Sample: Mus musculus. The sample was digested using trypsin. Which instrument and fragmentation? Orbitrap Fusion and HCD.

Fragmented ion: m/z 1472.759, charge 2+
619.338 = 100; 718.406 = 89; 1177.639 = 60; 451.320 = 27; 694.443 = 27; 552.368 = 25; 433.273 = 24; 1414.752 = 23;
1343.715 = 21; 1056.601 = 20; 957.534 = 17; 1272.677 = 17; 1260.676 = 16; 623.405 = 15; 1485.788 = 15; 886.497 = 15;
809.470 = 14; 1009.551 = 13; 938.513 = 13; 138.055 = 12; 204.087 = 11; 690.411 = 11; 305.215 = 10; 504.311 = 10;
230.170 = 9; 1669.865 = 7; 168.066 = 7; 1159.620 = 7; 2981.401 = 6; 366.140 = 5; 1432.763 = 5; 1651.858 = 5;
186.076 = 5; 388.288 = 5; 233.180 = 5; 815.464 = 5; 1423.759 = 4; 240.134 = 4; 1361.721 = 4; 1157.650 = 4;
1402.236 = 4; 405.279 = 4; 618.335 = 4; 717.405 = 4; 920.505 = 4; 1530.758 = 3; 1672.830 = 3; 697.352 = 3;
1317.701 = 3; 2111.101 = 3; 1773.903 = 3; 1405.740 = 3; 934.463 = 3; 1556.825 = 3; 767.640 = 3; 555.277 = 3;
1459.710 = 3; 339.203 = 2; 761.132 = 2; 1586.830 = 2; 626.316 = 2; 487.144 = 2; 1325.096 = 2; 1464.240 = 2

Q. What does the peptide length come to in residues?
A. 24 residues in total.

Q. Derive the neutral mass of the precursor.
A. 2943.503 Da, which is the difference m/z − 1.00728 multiplied by 2.

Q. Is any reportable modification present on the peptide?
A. Yes, the peptide is modified: a TMTpro tag on the N-terminus, phosphorylation on T15 and a TMTpro tag on K24.

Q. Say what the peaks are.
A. 619.338: b(3) | 718.406: b(4) | 1177.639: y(9) | 451.320: y(1) | 694.443: y(4) | 552.368: y(2) | 433.273: b(1) | 1414.752: b(12) | 1343.715: b(11) | 1056.601: b(8) | 957.534: b(7) | 1272.677: b(10) | 1260.676: y(10)-H3PO4 | 623.405: y(3) | 1485.788: b(13) | 886.497: b(6) | 809.470: y(5) | 1009.551: y(7) | 938.513: y(6) | 690.411: a(4) | 305.215: cleaved tag | 504.311: b(2) | 1669.865: b(15)-H3PO4 | 1159.620: y(9)-H2O | 1432.763: y(12)-H3PO4 | 815.464: b(5) | 1423.759: parent-H3PO4²⁺ | 240.134: int(PAA) | 1361.721: y(11)-H3PO4 | 1157.650: b(9) | 405.279: a(1) | 920.505: y(6)-H2O | 555.277: int(PAAVTD) | 1459.710: y(11) | 339.203: int(VPAA) | 1586.830: b(14) | 1464.240: parent-NH3²⁺

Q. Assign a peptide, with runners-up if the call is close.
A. {"[+304.2071]-QADVPAAVTDAAATT[+79.9663]PAAEDAATK[+304.2071]": 0.90}

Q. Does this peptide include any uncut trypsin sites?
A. No, none.

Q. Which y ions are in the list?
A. y1, y2, y3, y4, y5, y6, y7, y9 and y11.

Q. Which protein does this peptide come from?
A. Neuromodulin (Gap43, P06837), residues 158 to 181.